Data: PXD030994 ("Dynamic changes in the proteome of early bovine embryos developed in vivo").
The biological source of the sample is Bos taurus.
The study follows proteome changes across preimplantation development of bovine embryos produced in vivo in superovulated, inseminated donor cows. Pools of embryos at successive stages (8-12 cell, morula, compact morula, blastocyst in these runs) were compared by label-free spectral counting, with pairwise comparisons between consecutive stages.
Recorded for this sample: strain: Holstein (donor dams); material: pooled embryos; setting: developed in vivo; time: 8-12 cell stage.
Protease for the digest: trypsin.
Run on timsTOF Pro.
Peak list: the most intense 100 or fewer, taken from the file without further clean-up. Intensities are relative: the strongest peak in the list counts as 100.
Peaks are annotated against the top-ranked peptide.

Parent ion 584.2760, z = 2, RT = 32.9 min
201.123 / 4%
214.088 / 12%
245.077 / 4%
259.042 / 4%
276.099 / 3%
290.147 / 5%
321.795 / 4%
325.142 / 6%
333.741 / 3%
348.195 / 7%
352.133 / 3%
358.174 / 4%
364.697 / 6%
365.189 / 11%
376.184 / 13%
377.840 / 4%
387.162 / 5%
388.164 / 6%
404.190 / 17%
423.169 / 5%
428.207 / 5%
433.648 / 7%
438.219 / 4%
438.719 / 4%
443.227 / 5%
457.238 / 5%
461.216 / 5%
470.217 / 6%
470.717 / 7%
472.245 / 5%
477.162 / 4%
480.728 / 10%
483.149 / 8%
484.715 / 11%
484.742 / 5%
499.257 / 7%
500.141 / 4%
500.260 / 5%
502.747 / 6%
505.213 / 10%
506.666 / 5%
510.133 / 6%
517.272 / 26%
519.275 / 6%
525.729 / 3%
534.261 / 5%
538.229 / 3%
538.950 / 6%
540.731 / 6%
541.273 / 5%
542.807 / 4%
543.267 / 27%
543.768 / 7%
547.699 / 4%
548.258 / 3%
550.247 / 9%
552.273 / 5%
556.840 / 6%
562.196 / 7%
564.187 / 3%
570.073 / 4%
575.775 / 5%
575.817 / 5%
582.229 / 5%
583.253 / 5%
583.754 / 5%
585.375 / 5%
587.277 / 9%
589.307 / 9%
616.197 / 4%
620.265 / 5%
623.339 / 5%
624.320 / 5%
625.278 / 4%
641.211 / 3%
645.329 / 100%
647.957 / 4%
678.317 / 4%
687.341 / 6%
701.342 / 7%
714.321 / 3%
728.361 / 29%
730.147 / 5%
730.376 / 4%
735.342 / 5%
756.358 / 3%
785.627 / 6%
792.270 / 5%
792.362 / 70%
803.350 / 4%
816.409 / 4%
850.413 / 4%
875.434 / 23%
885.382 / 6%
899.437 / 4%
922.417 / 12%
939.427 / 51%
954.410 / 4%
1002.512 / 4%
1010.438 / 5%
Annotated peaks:
y2: 290.147
y3: 404.190
y4: 517.272
y6: 645.329
y7: 792.362
y8: 939.427
y8++: 470.217
b3: 376.184
y3-NH3: 387.162
y4-H2O: 499.257
y7-CH4SO: 728.361
y8-CH4SO: 875.434
y8-NH3: 922.417
y8-CH4SO++: 438.219
y8-H2O++: 461.216
b3-H2O: 358.174
b4-H2O: 505.213
b6-CH4SO: 587.277
a2: 201.123
a3: 348.195
parent-CH4SO++: 552.273
int M(ox)GA: 276.099
int FM(ox)G: 352.133
int FM(ox)GA: 423.169
y8-CH4SO++ iso1: 438.719
y8++ iso1: 470.717
Putative peptide: EVFM(ox)GALNDR (high, 99%)
PTMs: oxidation on M4; Elemental formula: C49H78N14O17S; Error: -1.3 ppm; Intensity explained: 51%; Bonds covered: 6 of 9; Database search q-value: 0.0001; Order not fixed by the main ion series: E1-V2, G5-A6, D9-R10